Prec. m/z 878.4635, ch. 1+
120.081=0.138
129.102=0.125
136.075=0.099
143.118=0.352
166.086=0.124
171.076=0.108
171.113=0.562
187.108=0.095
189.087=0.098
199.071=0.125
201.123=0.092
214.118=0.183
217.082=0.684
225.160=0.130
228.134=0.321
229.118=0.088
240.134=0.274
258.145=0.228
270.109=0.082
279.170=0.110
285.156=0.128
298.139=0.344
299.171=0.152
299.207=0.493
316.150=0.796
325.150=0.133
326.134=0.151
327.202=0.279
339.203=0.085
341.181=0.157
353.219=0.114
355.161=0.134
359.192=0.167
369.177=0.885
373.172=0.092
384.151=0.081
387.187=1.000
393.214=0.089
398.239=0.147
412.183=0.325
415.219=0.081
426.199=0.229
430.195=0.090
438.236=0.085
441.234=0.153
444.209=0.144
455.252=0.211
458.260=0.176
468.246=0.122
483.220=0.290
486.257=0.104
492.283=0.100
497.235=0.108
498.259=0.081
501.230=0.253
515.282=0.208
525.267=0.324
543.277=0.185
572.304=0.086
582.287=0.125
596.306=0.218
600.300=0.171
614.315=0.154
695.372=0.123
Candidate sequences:
1. AVSEVGGLF (0.99)
Molecular formula: C40H63N9O13
Error: +1.9 ppm
Cleavages seen: 7 of 8
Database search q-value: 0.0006
Protein: Protein RCC2 (RCC2, Q9P258)
Organism: Homo sapiens
Measured neutral mass: 877.456 Da
Order not fixed by the main ion series: A1-V2
Marked peaks: y1 at 166.09; y2 at 279.17; y4 at 393.21; y5 at 492.28; b2 at 171.11; b3 at 258.15; b4 at 387.19; b5 at 486.26; b6 at 543.28; b7 at 600.30; b4-H2O at 369.18; b5-H2O at 468.25; b6-H2O at 525.27; b7-H2O at 582.29; b8-H2O at 695.37; a2 at 143.12; a4 at 359.19; a5 at 458.26; a6 at 515.28; a7 at 572.30; int VGG at 214.12; int GGL at 228.13; int VSE-H2O at 298.14; int VSE at 316.15; int VGGL at 327.20; int SEVG at 373.17; int VSEV at 415.22; immonium F at 120.08

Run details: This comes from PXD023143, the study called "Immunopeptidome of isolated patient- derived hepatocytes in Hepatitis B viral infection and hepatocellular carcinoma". The sample derives from Homo sapiens. Sample details: extract: HLA-I bound peptides (immunoprecipitation). Sample preparation did not include digestion with a protease. Instrument and fragmentation method: Orbitrap Fusion Lumos, HCD.